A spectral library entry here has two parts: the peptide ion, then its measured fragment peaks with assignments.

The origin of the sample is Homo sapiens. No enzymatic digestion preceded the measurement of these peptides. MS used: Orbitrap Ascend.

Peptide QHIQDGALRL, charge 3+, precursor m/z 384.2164
```text
110.071   11 [imm. H]
120.081   6
133.032   5
150.058   6
157.134   3
175.119   7
176.082   6
181.061   4
220.120   13
221.104   38
223.156   3 [internal-HI-28]
229.155   6
248.114   23 [b(2)-18]
249.098   100 [b(2)-17]
251.151   3 [internal-HI]
253.166   17
266.125   16 [b(2)]
270.193   6 [y(2)-18]
271.130   6
271.177   15 [y(2)-17]
288.203   57 [y(2)]
309.120   3
334.188   5
359.240   9
361.199   10 [b(3)-18]
362.182   23 [b(3)-17]
378.225   4
379.209   34 [b(3)]
401.287   88 [y(3)]
416.262   17
472.325   32 [y(4)]
485.311   4
486.174   4
489.258   3 [b(4)-18]
490.242   7 [b(4)-17]
513.279   4
529.346   53 [y(5)]
531.290   10
542.236   5
571.262   5
588.243   5
599.257   5
605.270   5 [b(5)-17]
625.277   3
626.363   9 [y(6)-18]
644.280   4
644.373   29 [y(6)]
645.268   4
661.306   4 [b(6)-18]
662.291   6 [b(6)-17]
679.316   5 [b(6)]
686.373   9
737.394   6
743.399   4
754.421   5 [y(7)-18]
755.412   9 [y(7)-17]
759.422   11
772.431   8 [y(7)]
787.422   11
872.511   7
956.534   5
973.559   19
983.544   9
1001.555   3
```
How sure: confident, 99%

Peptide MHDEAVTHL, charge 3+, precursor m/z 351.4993
```text
110.071   51 [imm. H]
132.102   18 [y(1)]
166.061   8
167.093   6
180.139   46
195.088   18
198.149   16
204.077   7
211.119   6
221.104   38
222.087   7
223.593   7
239.114   60
239.154   6
249.099   42
251.150   10 [y(2)-18]
252.080   10
253.093   17
254.175   10
267.109   18
269.161   48 [y(2)]
305.142   8
311.146   6
320.172   6 [internal-VTH-18]
333.131   10
334.142   38
338.182   10 [internal-VTH]
364.126   26
366.123   11 [b(3)-18]
370.210   46 [y(3)]
382.136   12
384.134   41 [b(3)]
408.194   9
410.128   15
441.294   8
453.173   6
469.283   27 [y(4)]
473.283   6
512.329   6
513.177   38 [b(4)]
520.198   9
537.206   68
540.323   7
555.223   31
556.321   19
566.203   7 [b(5)-18]
584.215   15 [b(5)]
584.315   33
591.264   58
609.274   9
610.333   10
627.357   18
655.352   16
676.355   45
693.377   9
704.348   24
721.375   100
722.364   8
804.411   61
822.416   11
832.407   82
850.419   57
858.422   19
903.446   12
```
How sure: confident, 99%

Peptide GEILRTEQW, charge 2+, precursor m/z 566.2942
```text
118.368   5
120.081   20
129.102   8
130.065   5
135.035   11
136.076   26
141.066   11
152.057   5
159.077   13 [a(2)]
159.092   9 [imm. W]
165.055   17
182.081   27
188.071   61
205.098   20 [y(1)]
228.973   7
230.256   6
283.129   16
289.144   7
293.113   9
300.156   9 [b(3)]
315.146   7 [y(2)-18]
316.129   7 [y(2)-17]
320.120   6
380.088   8
407.242   11
408.083   9
425.207   7
474.175   7
501.172   10
548.419   14
569.341   13 [b(5)]
571.335   9
630.390   8
719.346   23 [y(5)]
736.359   9
742.422   11
799.431   39 [b(7)]
815.408   20 [y(6)-17]
816.400   9
832.432   25 [y(6)]
871.446   14
874.588   10
888.470   11
927.490   100 [b(8)]
945.516   29 [y(7)]
```
How sure: confident, 99%

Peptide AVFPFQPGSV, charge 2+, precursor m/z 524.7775
```text
118.086   5 [y(1)]
120.081   52 [imm. F]
132.102   7
133.086   11
135.034   5
136.076   3
143.118   35 [a(2)]
155.082   6 [internal-PG]
159.113   6
171.113   13 [b(2)]
184.074   3
187.108   11 [y(2)-18]
205.118   20 [y(2)]
214.120   3
217.134   27
231.170   3
242.114   15 [internal-PGS]
244.130   4 [y(3)-18]
245.165   6
260.124   3
262.155   11
273.160   7
276.135   4 [internal-FQ]
318.182   6 [b(3)]
341.182   26 [y(4)-18]
353.145   4
359.193   100 [y(4)]
373.187   85 [internal-PFQ]
392.197   4 [internal-FPF]
409.224   3
415.234   4 [b(4)]
430.720   11
444.225   8
444.745   9
469.242   12 [y(5)-18]
487.250   6 [y(5)]
489.249   23
500.231   4
520.257   35 [internal-FPFQ]
527.264   3 [internal-PFQPG]
543.292   7
562.302   4 [b(5)]
614.294   5 [internal-PFQPGS]
662.366   6 [a(6)]
673.338   4 [b(6)-17]
674.331   10
690.292   3
690.361   20 [b(6)]
713.360   20 [y(7)-18]
716.356   4
731.375   26 [y(7)]
743.356   7
761.360   10
787.412   3 [b(7)]
805.420   11
816.411   4
817.408   26
829.393   3
844.433   4 [b(8)]
860.430   6 [y(8)-18]
878.440   19 [y(8)]
916.476   18
917.790   4
931.466   5 [b(9)]
```
How sure: confident, 99%